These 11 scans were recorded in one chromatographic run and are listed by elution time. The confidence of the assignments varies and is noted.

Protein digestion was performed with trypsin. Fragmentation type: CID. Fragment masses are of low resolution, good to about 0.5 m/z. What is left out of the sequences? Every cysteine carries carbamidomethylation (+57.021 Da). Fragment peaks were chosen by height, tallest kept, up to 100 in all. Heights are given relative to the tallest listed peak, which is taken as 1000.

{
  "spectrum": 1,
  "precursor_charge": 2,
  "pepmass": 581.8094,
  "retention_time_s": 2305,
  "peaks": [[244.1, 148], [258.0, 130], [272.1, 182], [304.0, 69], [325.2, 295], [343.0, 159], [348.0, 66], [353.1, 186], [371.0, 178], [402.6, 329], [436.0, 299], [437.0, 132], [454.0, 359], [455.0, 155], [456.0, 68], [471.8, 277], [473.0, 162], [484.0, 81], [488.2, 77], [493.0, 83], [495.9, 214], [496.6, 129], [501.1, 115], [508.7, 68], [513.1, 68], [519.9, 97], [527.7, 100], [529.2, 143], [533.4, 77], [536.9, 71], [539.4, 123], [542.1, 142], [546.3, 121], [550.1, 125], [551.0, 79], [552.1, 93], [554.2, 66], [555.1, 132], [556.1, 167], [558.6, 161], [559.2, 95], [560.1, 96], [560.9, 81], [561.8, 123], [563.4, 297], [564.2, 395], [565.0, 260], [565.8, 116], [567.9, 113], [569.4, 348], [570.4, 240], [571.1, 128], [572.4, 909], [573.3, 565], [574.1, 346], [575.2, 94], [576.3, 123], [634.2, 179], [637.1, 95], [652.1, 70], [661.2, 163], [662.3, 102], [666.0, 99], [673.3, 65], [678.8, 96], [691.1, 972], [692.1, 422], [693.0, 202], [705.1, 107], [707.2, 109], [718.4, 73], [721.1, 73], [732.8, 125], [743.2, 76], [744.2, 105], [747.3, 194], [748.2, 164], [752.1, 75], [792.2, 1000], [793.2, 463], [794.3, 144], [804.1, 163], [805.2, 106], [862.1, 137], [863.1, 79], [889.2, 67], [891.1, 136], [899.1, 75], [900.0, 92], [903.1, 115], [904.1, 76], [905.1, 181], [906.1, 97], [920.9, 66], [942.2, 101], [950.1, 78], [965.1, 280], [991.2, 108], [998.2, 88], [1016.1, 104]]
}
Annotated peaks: 634.2 is y6 | 691.1 is y7 | 792.2 is y8 | 905.1 is y9 | 258.0 is b3 | 371.0 is b4 | 471.8 is b5 | 529.2 is b6 | 560.1 is y5-NH3 | 673.3 is y7-H2O | 454.0 is b5-H2O | 752.1 is b9-H2O | 899.1 is b10-H2O | 343.0 is a4 | 889.2 is a10 | 572.4 is p-H2O²⁺ | 692.1 is y7 isotope | 793.2 is y8 isotope | 906.1 is y9 isotope
Peptide call: EGAITGGPSFVK (0.65)

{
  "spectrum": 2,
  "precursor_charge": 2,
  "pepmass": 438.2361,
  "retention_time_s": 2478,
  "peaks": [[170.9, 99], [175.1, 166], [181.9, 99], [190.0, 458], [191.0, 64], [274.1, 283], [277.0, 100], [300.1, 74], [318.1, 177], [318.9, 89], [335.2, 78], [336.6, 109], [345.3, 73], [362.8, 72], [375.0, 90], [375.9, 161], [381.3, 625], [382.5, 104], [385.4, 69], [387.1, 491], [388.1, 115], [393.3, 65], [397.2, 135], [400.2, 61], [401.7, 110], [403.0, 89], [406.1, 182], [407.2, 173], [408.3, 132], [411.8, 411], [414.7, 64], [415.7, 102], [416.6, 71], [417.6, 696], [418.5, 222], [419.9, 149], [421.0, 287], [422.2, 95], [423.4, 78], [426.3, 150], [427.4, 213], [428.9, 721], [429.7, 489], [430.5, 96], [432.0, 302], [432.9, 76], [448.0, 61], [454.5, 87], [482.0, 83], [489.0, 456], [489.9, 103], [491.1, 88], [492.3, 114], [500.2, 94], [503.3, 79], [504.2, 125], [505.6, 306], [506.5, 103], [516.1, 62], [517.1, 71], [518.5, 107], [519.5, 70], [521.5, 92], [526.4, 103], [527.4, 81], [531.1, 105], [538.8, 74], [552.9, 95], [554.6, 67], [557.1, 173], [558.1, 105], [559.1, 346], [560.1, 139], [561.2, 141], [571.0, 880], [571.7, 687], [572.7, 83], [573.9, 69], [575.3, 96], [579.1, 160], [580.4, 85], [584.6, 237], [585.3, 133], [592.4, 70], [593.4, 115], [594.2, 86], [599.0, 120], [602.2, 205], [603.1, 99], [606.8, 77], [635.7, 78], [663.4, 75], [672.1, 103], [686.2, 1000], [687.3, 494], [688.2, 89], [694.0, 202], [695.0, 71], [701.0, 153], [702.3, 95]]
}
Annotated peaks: 175.1 is y1 | 274.1 is y2 | 387.1 is y3 | 500.2 is y4 | 557.1 is y5 | 686.2 is y6 | 190.0 is b1 | 375.9 is b3 | 489.0 is b4 | 602.2 is b5 | 428.9 is p-H2O²⁺ | 388.1 is y3 isotope | 489.9 is b4 isotope | 603.1 is b5 isotope | 687.3 is y6 isotope
Peptide call: [+42.0106]-M[+15.9949]EGIIVR (0.60)

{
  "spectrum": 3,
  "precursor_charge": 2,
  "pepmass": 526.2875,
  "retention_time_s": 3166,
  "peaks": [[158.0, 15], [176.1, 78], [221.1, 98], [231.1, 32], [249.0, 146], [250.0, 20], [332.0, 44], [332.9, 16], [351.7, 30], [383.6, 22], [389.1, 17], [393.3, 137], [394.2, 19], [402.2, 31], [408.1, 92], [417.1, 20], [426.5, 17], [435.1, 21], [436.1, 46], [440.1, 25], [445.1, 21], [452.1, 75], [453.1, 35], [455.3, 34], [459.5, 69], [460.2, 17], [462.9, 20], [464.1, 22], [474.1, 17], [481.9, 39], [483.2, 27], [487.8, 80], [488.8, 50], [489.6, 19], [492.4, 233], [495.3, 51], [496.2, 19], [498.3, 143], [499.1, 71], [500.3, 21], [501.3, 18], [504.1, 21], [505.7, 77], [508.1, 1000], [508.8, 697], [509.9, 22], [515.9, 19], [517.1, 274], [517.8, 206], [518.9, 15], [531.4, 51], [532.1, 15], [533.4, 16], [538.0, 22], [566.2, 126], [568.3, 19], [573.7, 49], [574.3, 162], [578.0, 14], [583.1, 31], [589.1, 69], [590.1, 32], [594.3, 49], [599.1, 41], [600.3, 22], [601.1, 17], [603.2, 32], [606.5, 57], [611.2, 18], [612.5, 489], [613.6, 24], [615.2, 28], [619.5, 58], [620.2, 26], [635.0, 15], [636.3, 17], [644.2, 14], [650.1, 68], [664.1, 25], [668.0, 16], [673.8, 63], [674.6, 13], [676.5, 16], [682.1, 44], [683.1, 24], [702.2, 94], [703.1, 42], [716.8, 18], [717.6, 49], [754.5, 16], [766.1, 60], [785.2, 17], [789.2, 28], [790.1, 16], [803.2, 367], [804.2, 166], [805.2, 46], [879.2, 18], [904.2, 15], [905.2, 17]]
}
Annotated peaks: -
Peptide call: unknown

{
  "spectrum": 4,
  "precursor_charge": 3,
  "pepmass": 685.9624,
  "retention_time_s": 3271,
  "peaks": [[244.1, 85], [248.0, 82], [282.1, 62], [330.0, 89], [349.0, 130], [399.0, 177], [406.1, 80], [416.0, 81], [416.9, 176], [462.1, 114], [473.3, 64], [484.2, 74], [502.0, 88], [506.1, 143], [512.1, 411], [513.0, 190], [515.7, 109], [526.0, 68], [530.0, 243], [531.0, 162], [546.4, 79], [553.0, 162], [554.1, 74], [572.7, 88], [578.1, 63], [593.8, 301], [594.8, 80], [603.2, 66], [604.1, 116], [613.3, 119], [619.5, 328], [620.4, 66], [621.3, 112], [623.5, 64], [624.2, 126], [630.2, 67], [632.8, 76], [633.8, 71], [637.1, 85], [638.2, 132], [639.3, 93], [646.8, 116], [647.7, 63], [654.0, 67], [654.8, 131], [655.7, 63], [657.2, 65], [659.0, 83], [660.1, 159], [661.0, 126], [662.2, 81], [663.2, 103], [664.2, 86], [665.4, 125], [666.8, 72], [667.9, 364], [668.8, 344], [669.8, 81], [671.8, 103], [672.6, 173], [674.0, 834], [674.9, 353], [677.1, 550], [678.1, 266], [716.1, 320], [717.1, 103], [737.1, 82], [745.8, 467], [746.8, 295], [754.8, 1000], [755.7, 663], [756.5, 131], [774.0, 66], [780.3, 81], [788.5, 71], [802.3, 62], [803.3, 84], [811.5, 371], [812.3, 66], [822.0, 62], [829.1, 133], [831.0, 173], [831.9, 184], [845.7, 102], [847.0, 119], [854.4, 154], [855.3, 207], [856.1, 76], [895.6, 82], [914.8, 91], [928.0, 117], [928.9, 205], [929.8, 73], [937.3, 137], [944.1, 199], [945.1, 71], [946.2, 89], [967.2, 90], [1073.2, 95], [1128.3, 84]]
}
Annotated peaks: -
Peptide call: unidentified

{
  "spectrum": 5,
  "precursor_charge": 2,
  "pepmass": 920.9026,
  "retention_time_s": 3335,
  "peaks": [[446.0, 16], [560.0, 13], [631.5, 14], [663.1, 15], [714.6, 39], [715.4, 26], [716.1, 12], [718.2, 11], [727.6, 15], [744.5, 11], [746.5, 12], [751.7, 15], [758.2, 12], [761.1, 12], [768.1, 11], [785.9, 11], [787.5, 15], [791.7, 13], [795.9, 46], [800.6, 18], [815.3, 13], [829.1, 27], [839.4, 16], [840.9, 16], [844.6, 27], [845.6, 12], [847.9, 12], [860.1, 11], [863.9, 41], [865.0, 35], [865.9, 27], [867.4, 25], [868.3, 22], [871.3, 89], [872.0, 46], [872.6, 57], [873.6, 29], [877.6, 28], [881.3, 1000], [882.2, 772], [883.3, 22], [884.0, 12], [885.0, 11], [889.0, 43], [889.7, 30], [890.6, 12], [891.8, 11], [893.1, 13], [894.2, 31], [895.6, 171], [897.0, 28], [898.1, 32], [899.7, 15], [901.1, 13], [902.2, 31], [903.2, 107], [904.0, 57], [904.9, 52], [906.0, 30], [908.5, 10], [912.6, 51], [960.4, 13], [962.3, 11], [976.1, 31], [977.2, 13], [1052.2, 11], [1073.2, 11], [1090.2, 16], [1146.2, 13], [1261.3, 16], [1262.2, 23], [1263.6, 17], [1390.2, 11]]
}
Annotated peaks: -
Peptide call: no peptide assigned

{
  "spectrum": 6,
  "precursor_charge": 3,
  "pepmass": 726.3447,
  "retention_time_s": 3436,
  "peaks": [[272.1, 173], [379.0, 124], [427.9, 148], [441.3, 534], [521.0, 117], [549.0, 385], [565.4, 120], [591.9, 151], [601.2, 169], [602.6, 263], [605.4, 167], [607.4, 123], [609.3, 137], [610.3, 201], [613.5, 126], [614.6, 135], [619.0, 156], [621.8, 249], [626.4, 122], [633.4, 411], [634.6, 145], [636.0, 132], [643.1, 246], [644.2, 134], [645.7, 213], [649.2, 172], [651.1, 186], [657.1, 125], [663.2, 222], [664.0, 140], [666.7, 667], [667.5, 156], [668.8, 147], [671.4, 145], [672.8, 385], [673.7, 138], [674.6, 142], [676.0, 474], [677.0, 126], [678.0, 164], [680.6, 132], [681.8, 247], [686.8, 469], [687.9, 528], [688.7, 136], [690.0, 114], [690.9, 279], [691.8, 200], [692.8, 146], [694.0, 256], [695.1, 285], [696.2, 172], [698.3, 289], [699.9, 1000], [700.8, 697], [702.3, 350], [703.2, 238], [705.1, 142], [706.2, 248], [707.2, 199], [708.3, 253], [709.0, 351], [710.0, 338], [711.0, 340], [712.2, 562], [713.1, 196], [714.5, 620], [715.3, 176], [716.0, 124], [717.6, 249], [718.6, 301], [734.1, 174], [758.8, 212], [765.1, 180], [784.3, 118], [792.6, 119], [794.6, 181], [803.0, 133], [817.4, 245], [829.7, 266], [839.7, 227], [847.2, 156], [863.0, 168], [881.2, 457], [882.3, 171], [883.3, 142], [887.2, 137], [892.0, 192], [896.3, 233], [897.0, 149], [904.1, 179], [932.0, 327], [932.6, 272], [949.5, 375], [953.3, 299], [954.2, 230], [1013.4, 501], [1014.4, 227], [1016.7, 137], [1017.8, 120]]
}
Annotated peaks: -
Peptide call: no confident match

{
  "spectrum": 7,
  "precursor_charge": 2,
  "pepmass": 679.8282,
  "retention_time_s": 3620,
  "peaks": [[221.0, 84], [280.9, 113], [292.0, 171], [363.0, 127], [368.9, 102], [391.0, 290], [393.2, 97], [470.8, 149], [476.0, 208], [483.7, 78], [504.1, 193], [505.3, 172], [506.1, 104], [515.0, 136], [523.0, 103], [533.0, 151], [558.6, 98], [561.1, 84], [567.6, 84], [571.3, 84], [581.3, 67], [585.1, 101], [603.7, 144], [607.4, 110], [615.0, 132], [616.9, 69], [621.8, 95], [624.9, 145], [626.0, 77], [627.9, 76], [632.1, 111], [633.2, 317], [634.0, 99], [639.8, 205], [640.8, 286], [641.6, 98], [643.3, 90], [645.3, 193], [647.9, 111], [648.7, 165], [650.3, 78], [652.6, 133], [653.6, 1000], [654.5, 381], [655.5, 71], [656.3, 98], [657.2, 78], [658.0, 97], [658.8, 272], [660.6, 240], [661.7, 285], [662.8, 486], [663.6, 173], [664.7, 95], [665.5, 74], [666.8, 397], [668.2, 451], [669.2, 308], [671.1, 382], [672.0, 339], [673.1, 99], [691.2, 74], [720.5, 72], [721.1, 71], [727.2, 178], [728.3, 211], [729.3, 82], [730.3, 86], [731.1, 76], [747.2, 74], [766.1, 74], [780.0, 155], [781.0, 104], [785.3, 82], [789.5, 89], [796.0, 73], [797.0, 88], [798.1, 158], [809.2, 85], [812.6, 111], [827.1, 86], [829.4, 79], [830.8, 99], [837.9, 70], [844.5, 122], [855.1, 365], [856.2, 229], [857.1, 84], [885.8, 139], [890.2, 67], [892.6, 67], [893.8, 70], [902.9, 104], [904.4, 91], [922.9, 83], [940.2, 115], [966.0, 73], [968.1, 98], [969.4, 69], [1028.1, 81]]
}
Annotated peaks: -
Peptide call: none found

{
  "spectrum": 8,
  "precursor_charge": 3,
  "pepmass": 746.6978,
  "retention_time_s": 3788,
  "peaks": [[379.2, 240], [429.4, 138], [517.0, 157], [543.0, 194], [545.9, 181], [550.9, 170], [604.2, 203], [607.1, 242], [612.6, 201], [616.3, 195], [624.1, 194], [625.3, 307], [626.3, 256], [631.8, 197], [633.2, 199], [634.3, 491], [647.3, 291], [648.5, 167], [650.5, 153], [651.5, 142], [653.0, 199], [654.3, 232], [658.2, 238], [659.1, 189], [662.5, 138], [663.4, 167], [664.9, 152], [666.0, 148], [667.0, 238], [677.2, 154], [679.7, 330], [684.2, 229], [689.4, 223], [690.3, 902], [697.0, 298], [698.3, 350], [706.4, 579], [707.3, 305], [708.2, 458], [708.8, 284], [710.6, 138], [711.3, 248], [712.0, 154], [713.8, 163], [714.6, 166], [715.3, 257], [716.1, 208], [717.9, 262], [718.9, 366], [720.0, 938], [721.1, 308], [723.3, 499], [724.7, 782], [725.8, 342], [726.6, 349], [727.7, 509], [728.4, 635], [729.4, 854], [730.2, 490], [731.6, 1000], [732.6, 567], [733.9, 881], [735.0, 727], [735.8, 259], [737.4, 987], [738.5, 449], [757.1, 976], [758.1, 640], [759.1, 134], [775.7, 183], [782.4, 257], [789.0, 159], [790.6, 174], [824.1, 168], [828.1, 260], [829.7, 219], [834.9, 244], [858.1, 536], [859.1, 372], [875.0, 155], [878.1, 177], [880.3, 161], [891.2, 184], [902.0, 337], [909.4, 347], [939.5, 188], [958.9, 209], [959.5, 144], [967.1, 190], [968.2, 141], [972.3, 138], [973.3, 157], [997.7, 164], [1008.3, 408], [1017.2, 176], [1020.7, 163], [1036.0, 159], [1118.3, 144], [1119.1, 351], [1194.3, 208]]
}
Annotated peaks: -
Peptide call: no peptide assigned

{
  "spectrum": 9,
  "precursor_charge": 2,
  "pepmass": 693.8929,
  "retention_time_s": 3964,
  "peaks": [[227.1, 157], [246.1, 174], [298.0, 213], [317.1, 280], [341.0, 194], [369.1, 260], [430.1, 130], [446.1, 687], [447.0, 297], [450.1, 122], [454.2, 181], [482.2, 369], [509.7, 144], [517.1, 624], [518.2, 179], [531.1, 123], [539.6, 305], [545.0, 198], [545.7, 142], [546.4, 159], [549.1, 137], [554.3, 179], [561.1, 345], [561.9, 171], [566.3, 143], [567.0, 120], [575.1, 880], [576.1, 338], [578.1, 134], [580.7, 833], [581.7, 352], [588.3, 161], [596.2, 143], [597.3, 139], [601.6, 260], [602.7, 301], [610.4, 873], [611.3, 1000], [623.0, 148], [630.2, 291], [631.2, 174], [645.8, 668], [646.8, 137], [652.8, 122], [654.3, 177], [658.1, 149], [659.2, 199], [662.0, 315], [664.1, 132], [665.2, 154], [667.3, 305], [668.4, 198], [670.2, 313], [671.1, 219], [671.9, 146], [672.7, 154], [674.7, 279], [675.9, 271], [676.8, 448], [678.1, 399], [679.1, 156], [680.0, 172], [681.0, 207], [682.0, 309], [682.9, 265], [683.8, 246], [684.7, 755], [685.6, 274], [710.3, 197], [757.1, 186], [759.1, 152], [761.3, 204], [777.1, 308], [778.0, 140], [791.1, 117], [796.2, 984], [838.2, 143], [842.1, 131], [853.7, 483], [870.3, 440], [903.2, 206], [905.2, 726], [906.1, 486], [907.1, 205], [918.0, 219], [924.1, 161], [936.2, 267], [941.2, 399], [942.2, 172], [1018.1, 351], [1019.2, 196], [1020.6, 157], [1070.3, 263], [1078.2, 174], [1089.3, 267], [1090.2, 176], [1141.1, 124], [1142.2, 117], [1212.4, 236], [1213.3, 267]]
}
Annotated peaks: -
Peptide call: no confident match

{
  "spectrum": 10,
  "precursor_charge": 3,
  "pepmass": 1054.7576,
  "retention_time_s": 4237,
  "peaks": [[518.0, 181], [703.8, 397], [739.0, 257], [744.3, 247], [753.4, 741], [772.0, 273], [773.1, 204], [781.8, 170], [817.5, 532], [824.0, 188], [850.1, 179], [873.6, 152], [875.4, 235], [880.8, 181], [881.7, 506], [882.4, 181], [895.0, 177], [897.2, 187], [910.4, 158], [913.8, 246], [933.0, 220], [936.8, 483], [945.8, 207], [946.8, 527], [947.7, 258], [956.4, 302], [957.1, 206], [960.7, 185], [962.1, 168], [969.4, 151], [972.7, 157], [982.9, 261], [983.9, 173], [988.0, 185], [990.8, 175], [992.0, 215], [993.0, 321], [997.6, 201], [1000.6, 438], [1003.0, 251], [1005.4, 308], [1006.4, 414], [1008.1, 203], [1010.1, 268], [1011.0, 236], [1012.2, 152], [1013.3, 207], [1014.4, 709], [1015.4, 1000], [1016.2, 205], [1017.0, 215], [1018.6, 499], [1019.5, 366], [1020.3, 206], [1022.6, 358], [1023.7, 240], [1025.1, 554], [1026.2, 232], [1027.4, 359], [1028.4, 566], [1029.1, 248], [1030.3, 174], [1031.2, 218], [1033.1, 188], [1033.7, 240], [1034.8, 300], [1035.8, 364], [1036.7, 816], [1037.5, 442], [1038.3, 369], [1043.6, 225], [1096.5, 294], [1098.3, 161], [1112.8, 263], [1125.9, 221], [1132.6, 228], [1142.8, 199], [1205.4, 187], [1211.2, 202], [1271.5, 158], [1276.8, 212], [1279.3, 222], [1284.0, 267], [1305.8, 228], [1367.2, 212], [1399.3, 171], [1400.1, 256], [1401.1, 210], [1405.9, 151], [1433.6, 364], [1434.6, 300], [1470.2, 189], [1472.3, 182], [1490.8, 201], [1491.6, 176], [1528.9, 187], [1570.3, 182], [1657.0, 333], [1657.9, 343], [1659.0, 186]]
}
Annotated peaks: 1028.4 is y9 | 1211.2 is y22²⁺ | 703.8 is b12²⁺ | 753.4 is b13²⁺ | 781.8 is b14²⁺ | 817.5 is b15²⁺ | 881.7 is b16²⁺ | 910.4 is b17²⁺ | 945.8 is b18²⁺
Peptide call: EDLAALEKDYEEVGAEGAEDDEGDDEGEY (0.45); or EDLAALEKDYEEVGAEGAEDDEGEDGEDY (0.40)

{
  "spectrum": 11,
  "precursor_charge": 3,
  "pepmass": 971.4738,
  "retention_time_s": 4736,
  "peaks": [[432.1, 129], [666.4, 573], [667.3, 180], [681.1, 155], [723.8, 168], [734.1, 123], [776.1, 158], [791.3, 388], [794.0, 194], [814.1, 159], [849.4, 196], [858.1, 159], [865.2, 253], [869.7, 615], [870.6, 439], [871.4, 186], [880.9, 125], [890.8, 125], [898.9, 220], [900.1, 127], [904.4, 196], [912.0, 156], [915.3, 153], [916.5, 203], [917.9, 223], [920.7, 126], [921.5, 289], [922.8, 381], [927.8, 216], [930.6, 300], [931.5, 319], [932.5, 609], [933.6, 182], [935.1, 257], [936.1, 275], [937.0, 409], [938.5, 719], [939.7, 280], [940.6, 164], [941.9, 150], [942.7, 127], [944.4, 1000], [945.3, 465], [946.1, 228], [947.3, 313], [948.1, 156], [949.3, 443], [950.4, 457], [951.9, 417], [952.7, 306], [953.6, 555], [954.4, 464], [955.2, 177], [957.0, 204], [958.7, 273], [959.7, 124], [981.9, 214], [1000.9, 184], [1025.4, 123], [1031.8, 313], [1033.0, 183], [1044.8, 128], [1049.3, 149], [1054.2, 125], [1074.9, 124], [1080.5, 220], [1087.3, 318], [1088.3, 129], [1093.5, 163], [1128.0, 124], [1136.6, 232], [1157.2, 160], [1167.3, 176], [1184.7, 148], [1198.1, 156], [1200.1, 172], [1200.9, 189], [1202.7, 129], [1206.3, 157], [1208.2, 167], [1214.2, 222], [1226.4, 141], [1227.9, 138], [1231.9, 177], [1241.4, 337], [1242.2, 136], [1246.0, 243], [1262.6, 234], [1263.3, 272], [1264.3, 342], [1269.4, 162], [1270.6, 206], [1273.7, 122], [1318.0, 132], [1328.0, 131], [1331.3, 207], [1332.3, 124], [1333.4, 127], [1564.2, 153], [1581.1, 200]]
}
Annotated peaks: 432.1 is y4 | 949.3 is y8 | 666.4 is y12²⁺ | 1231.9 is y23²⁺ | 1080.5 is b10 | 734.1 is b14²⁺ | 791.3 is b15²⁺ | 1128.0 is b21²⁺ | 1184.7 is b22²⁺ | 1241.4 is b23²⁺
Peptide call: YSEATDVADKELSGDPADVYQLIGDLK (0.90)
Chemical formula: C127H198N30O48; Backbone bonds with an ion: 8 of 26